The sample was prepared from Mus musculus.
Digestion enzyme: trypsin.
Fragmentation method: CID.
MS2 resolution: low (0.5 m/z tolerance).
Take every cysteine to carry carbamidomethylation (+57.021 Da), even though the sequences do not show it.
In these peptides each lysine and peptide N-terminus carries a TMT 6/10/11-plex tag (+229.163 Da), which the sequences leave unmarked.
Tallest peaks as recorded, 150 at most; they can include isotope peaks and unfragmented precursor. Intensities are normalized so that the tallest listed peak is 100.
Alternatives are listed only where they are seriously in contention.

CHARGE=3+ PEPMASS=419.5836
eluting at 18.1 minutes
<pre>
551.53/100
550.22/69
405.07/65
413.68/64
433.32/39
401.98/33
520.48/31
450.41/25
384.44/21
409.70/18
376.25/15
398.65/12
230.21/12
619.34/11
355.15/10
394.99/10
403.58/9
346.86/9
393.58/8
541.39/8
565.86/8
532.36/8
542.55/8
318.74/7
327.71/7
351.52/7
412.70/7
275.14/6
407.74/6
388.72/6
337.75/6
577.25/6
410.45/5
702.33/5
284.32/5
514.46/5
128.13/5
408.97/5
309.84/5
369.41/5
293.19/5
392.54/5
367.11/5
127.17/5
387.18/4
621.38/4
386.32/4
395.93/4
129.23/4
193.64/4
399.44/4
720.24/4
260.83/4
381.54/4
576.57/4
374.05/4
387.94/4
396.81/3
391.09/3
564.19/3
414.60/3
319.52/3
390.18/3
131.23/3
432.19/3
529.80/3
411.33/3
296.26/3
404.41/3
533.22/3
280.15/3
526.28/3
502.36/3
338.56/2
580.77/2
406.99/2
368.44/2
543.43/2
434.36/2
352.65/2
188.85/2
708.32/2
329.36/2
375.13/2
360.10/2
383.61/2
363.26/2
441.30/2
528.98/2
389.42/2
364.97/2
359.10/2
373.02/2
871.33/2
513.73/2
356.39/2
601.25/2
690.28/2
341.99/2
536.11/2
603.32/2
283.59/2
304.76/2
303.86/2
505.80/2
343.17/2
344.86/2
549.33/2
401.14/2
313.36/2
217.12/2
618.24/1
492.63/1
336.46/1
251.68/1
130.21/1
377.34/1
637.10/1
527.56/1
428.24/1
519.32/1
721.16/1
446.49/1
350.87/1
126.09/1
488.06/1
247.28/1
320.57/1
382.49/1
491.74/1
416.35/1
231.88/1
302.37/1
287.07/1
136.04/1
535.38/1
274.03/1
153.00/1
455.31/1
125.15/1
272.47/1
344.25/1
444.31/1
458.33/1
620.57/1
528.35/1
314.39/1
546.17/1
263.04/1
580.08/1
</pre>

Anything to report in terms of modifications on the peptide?
No, none.

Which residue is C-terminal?
K = lysine.

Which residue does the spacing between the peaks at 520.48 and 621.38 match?
Here the gap is 100.90, a match for threonine (T) with its residue mass of 101.05.

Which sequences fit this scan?
RYSTSGK
P(correct): 0.99

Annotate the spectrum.
ion	m/z
y(5)²⁺	355.15
y(1)	376.25
y(1) 13C	377.34
b(1)	386.32
precursor-H2O³⁺	413.68
y(2)	433.32
y(2) 13C	434.36
y(3)	520.48
b(3)-NH3	619.34
y(4)	621.38

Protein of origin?
Sorcin (Sri, Q6P069), residues 147 to 153.

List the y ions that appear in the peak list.
y1, y2, y3, y4 and y5.

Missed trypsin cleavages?
The peptide has 1, after R1.